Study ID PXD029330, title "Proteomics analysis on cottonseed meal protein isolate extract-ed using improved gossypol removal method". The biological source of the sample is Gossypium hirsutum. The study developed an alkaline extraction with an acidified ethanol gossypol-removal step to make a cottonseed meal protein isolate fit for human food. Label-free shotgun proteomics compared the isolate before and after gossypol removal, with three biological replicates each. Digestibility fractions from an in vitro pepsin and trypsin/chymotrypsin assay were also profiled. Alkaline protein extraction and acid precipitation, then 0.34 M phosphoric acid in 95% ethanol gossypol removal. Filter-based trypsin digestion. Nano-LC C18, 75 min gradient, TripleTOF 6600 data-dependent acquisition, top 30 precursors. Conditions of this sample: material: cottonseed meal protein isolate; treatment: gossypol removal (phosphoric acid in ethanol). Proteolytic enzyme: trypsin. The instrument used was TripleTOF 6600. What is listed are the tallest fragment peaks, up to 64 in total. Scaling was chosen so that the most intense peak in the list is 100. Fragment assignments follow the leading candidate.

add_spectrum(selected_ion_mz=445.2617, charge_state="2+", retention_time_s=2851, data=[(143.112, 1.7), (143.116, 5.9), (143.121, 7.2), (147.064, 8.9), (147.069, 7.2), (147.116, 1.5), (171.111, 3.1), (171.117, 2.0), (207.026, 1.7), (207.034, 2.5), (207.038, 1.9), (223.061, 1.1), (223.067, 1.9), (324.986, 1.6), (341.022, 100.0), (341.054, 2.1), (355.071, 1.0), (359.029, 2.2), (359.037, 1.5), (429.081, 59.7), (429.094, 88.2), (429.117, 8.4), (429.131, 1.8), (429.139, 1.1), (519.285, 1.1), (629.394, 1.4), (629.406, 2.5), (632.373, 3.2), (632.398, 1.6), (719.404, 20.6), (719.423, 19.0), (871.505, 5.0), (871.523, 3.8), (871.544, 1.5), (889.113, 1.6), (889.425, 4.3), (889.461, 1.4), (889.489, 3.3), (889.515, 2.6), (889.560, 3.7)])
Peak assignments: none
Likeliest peptide: no confident match
Observed mass: 888.509 Da